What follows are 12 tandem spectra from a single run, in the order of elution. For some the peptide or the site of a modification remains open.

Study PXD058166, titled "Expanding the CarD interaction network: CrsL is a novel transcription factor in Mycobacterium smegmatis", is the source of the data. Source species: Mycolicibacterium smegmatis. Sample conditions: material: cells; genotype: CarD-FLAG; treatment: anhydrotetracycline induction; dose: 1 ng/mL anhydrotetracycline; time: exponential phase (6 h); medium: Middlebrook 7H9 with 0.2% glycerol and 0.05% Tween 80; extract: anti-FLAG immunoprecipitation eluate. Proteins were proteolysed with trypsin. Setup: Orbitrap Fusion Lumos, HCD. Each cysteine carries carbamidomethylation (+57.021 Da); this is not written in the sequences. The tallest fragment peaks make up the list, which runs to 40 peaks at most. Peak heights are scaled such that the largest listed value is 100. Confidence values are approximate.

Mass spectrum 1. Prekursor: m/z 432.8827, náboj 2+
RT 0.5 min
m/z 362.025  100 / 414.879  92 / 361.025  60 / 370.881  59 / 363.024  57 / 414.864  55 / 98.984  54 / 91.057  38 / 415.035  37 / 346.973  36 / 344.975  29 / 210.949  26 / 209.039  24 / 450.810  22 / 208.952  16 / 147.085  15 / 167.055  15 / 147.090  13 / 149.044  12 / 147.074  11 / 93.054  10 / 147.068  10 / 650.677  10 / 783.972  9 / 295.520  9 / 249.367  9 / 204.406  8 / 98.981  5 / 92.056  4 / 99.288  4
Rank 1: unknown

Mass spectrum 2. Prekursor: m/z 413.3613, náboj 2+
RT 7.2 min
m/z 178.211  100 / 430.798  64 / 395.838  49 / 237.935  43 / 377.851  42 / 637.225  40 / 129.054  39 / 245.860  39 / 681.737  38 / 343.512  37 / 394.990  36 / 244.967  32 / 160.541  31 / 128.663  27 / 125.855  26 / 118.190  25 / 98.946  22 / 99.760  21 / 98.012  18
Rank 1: not identified

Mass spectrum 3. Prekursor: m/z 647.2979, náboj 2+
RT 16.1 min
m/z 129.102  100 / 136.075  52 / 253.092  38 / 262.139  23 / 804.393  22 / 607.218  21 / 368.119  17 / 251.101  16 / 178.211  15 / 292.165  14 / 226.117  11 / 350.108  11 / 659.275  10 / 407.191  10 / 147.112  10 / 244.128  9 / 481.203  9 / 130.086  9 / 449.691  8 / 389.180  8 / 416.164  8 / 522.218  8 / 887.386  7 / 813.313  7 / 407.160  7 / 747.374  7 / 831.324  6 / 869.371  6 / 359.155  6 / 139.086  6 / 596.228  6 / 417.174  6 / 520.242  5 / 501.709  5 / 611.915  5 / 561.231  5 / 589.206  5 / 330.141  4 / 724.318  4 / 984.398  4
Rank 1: no confident match

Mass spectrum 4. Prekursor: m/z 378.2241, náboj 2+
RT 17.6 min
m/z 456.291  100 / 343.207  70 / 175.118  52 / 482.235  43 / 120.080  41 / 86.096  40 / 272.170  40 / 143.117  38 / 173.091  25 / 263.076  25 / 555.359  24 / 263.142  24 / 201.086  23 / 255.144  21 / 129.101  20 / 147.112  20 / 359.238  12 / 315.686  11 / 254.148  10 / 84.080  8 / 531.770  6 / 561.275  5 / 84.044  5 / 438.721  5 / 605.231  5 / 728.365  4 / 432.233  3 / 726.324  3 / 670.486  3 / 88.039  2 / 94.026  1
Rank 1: EAVLAPR, very likely
Elemental formula: C33H58N10O10; Error: -0.1 ppm; Backbone bonds with an ion: 5 of 6
Identified fragments:
84.044 → Imm-E-H2O
86.096 → Imm-L/I
173.091 → a2
175.118 → y1
201.086 → b2
255.144 → y2-NH3
272.170 → y2
343.207 → y3
456.291 → y4
555.359 → y5

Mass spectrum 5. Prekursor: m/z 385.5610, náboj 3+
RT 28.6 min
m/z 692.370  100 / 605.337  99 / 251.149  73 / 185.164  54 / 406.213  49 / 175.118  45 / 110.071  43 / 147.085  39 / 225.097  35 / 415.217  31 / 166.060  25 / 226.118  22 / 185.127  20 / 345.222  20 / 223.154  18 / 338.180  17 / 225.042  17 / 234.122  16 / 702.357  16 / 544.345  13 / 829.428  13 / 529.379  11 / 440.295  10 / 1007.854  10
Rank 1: VILHSPYGLR, very likely
Elemental formula: C54H87N15O13; Error: +0.3 ppm; Backbone bonds with an ion: 5 of 9
Identified fragments:
110.071 → Imm-H
175.118 → y1
185.164 → a2
223.154 → internal-LH-CO
225.097 → internal-HS
251.149 → internal-LH
338.180 → internal-LHS
345.222 → y3
406.213 → y7-H2O 2+
415.217 → y7 2+
605.337 → y5
692.370 → y6
829.428 → y7

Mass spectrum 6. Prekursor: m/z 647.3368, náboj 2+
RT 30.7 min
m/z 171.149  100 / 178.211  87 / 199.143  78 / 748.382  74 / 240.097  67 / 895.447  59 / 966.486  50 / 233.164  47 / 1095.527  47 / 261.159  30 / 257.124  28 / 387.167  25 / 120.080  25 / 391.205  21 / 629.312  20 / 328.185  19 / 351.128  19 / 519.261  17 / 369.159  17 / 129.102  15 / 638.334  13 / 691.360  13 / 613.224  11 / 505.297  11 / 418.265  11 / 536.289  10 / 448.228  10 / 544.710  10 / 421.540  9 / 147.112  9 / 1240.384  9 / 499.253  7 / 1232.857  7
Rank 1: unknown

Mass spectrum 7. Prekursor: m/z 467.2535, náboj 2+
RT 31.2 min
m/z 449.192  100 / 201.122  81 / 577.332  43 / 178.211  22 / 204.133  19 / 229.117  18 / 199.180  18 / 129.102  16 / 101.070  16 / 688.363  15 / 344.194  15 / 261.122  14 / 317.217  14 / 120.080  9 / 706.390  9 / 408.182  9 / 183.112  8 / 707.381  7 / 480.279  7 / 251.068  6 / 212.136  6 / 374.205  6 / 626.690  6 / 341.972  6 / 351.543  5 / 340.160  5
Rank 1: DLQPYIGK, very likely
Elemental formula: C43H68N10O13; Error: -4.6 ppm; Backbone bonds with an ion: 5 of 7
Identified fragments:
101.070 → Imm-Q
129.102 → y1-H2O
201.122 → a2
204.133 → y2
229.117 → b2
261.122 → internal-PY
317.217 → y3
374.205 → internal-PYI
480.279 → y4
577.332 → y5
688.363 → y6-NH3

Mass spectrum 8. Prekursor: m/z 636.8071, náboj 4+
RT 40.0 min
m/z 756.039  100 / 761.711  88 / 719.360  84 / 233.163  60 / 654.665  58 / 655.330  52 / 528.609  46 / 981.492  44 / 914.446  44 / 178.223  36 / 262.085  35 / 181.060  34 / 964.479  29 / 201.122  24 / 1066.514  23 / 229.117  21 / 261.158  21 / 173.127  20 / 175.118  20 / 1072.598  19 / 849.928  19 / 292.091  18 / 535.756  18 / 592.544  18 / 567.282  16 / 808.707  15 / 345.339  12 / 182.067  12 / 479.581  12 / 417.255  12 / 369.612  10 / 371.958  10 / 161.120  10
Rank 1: none found

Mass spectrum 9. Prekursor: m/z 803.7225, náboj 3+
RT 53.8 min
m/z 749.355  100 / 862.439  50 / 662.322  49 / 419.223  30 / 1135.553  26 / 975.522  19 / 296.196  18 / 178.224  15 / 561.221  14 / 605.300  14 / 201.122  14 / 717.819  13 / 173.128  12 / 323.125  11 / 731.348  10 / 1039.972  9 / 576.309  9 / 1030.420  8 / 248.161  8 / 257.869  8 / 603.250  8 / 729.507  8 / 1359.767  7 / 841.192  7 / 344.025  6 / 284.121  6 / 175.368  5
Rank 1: unassigned

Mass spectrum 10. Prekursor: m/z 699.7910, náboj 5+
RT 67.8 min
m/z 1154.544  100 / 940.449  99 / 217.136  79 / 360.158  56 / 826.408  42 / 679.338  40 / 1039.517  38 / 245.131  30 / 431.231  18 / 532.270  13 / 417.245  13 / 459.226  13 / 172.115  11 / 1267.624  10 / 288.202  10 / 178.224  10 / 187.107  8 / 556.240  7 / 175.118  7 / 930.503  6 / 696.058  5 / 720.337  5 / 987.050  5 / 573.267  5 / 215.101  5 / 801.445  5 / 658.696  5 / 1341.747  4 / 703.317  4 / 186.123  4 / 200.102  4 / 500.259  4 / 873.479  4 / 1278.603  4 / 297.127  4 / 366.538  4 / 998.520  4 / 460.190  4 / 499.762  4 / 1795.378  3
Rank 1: none found
Some peaks fit a peptide that may have been co-isolated: MLDVNFFDELR [z=2] - y1 175.118, b2 245.131, y2 288.202, b3 360.158, y3 417.245, b4 459.226, y4 532.270, b5 573.267, y5 679.338, b6 720.337, y6 826.408, y7 940.449, y8 1039.517, y9 1154.544, y10 1267.624

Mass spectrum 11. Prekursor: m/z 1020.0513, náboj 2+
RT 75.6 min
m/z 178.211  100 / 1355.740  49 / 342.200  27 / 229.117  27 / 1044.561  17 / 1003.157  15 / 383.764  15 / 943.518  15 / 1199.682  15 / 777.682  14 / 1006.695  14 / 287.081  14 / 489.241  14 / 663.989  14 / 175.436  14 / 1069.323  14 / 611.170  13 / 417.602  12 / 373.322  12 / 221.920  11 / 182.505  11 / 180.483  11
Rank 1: no reliable match

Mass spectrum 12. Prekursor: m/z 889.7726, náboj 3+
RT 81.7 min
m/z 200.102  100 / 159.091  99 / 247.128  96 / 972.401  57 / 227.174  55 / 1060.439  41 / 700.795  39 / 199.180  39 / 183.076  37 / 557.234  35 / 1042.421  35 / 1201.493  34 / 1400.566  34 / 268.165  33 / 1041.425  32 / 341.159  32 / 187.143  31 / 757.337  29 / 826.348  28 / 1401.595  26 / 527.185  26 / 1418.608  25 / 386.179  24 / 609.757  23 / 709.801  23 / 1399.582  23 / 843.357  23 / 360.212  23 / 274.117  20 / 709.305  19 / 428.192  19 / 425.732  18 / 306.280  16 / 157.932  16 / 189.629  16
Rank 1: no peptide assigned